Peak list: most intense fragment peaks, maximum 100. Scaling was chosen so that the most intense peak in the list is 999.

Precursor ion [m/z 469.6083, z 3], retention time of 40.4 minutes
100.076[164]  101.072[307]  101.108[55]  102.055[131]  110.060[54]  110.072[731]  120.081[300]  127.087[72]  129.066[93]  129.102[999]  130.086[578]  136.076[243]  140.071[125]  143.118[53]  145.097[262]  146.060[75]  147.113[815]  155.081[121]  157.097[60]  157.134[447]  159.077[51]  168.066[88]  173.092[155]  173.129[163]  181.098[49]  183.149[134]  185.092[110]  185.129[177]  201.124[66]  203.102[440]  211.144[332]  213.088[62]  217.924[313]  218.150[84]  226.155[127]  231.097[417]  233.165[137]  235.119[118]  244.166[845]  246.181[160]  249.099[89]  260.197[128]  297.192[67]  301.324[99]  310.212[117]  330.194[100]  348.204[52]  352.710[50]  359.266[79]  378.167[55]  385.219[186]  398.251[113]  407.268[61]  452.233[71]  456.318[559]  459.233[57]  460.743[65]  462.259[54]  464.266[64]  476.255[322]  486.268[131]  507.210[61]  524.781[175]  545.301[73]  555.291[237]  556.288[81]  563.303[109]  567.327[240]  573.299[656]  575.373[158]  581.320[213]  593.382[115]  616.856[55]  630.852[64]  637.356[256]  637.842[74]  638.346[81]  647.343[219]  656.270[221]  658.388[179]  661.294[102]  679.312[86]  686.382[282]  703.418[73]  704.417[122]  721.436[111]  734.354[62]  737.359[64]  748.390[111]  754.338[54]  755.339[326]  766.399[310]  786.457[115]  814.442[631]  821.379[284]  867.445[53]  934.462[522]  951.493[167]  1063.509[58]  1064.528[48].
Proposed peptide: RLDTSIQHPLVK - secure, 99%
PTMs: none | Formula: C62H107N19O18 | Precursor mass error: -0.8 ppm | Matched intensity: 43% | Bonds covered: 9 of 11 | Protein: Sacsin (Sacs, Q9JLC8) | Measured neutral mass: 1405.803 Da
Marked peaks:
ion	m/z
y1	147.11
y2	246.18
y3	359.27
y4	456.32
y5	593.38
y5²⁺	297.19
y6	721.44
b3	385.22
b4	486.27
b5	573.30
b6	686.38
b7	814.44
b8	951.49
b8²⁺	476.26
b9²⁺	524.78
b10²⁺	581.32
b11²⁺	630.85
y1-H2O	129.10
y1-NH3	130.09
y6-NH3²⁺	352.71
y11-H2O²⁺	616.86
b2-NH3²⁺	127.09
b5-H2O	555.29
a5	545.30
a6	658.39
internal-PLV	310.21
internal-HPL	348.20
Imm-Q	101.07
Imm-K	101.11
Imm-H	110.07

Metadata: The sample derives from Mus musculus. Conditions of this sample: strain: C57BL/10J; extract: SDS lysate, MED FASP LysC and trypsin digest. The protease used was trypsin. Tandem mass spectra were obtained on Q Exactive HF by means of HCD fragmentation.